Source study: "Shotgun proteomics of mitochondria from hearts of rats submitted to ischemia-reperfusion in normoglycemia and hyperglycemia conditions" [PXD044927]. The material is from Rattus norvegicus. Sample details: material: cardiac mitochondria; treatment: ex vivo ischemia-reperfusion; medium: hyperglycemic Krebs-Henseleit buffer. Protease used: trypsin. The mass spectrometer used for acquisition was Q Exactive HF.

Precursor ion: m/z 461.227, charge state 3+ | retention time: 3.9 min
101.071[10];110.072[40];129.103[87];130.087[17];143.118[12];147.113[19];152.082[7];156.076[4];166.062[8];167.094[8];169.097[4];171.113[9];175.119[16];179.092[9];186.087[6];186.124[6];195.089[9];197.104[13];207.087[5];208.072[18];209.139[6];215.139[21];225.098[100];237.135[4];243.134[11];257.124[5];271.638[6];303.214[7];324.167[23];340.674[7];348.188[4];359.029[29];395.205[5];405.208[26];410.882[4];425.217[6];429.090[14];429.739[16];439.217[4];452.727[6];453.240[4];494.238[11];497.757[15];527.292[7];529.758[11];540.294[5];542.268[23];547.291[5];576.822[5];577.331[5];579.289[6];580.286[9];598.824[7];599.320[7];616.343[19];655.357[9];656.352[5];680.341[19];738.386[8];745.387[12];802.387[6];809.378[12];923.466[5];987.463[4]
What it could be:
  SHVAGQM[Oxidation]LHGGGSK (confident)
PTMs: oxidation on M7; Calculated mass: 1380.6568 Da; Intensity explained: 63%; Bonds covered: 9 of 13; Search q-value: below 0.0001; Protein's organism: Rattus norvegicus; Measured neutral mass: 1380.659 Da; Order not fixed by the main ion series: S1-H2, G5-Q6, G11-S13
Ion assignments: 147.113 y1 | 348.188 y4 | 405.208 y5 | 542.268 y6 | 271.638 y6++ | 655.357 y7 | 802.387 y8 | 987.463 y10 | 494.238 y10++ | 529.758 y11++ | 579.289 y12++ | 225.098 b2 | 324.167 b3 | 395.205 b4 | 580.286 b6 | 129.103 y1-H2O | 130.087 y1-NH3 | 738.386 y8-CH4SO | 923.466 y10-CH4SO | 497.757 y11-CH4SO++ | 547.291 y12-CH4SO++ | 207.087 b2-H2O | 197.104 a2 | 143.118 int VA-CO | 167.094 int HG-CO | 171.113 int VA | 186.087 int GQ | 195.089 int HG | 209.139 int HV-CO | 237.135 int HV | 257.124 int AGQ | 101.071 imm(Q) | 110.072 imm(H)